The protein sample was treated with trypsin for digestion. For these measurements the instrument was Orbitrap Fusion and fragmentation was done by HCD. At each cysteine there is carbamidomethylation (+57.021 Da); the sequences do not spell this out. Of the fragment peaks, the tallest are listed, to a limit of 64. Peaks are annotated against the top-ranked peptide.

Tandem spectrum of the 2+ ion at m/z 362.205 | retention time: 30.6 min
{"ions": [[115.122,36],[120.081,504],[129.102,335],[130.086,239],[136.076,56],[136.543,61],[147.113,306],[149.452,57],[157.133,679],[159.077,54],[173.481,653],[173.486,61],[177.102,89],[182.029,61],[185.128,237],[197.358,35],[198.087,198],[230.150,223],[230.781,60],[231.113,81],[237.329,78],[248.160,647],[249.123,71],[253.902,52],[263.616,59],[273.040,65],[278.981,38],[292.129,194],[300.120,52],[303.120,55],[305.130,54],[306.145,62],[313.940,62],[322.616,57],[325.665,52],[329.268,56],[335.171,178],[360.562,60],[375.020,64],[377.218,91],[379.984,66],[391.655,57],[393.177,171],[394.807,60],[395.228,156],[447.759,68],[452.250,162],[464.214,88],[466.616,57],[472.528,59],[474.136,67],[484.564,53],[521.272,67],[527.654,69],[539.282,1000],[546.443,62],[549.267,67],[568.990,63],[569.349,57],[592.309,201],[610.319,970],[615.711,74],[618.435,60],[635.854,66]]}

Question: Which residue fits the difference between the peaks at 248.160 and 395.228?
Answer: Here the gap is 147.068, a match for phenylalanine (F) with its residue mass of 147.068.

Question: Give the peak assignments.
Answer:
147.113 → y1 +K
248.160 → y2 +T
395.228 → y3 +F
452.250 → y4 +G
539.282 → y5 +S
610.319 → y6 +A
185.128 → b2 +LA
129.102 → y1-H2O
130.086 → y1-NH3
230.150 → y2-H2O
377.218 → y3-H2O
521.272 → y5-H2O
592.309 → y6-H2O
157.133 → a2
159.077 → AS internal
231.113 → FT-H2O internal
249.123 → FT internal
292.129 → SGF internal
306.145 → GFT internal
393.177 → SGFT internal
120.081 → Imm-F

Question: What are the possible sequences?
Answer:
1. LASGFTK, probability 99%

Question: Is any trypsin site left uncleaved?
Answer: No missed sites.

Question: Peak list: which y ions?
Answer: y1, y2, y3, y4, y5 and y6.

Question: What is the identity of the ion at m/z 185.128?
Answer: The signal at m/z 185.128 corresponds to b2, namely the first 2 residues (LA), charge 1+.

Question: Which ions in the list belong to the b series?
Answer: b2.